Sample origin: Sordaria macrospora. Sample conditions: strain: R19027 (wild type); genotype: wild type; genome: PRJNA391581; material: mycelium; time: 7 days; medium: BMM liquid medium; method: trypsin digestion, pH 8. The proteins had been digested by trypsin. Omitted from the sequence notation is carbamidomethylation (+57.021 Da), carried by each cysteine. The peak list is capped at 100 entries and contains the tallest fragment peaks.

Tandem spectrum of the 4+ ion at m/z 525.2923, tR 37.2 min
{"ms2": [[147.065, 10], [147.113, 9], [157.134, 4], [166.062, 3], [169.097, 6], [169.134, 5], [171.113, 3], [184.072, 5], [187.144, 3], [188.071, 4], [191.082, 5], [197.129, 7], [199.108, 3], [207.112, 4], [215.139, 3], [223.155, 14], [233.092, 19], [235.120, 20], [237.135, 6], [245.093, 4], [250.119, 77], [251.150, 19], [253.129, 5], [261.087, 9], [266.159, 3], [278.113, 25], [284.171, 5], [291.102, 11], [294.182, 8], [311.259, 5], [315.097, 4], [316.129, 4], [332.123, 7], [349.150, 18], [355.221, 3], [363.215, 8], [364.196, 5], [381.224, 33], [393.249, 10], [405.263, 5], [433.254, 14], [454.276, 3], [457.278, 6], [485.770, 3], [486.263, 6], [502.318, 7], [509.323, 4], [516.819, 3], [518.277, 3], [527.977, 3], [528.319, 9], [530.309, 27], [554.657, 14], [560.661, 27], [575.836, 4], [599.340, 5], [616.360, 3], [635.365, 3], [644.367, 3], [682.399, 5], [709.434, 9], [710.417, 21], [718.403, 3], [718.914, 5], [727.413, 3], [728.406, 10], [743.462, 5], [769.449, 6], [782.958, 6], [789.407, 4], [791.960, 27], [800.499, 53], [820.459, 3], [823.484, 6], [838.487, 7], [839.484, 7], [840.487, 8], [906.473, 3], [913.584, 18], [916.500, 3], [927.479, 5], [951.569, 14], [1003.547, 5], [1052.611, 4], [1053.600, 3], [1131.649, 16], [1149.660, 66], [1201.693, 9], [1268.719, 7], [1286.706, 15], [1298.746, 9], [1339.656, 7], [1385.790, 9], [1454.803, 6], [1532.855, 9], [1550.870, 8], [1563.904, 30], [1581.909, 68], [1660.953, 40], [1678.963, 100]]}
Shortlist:
1) NYAAPPVVHPTLESLKPHK (prob. 99%)
Mods: none
Molecular formula: C97H152N26O26
Intensity explained: 59%
Bonds covered: 14 of 18
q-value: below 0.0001
Species: Sordaria macrospora
Measured neutral mass: 2097.140 Da
Order not fixed by the main ion series: N1-Y2, P6-V7, V8-H9, S14-L15
Fragment assignments: 147.113: y(1); 284.171: y(2); 381.224: y(3); 509.323: y(4); 709.434: y(6); 355.221: y(6)²⁺; 838.487: y(7); 951.569: y(8); 1052.611: y(9); 1149.660: y(10); 1385.790: y(12); 1581.909: y(14); 527.977: y(14)³⁺; 1678.963: y(15); 278.113: b(2); 349.150: b(3); 266.159: y(2)-H2O; 363.215: y(3)-H2O; 364.196: y(3)-NH3; 820.459: y(7)-H2O; 1131.649: y(10)-H2O; 1268.719: y(11)-H2O; 1563.904: y(14)-H2O; 1660.953: y(15)-H2O; 261.087: b(2)-NH3; 332.123: b(3)-NH3; 250.119: a(2); 169.097: int(AP); 169.134: int(PV-CO); 171.113: int(PT-CO); 187.144: int(TL-CO); 197.129: int(PV); 199.108: int(PT); 215.139: int(TL); 235.120: int(HP); 237.135: int(VH); 294.182: int(PPV); 393.249: int(PPVV); 433.254: int(PVVH); 530.309: int(PPVVH); 839.484: y(7) isotope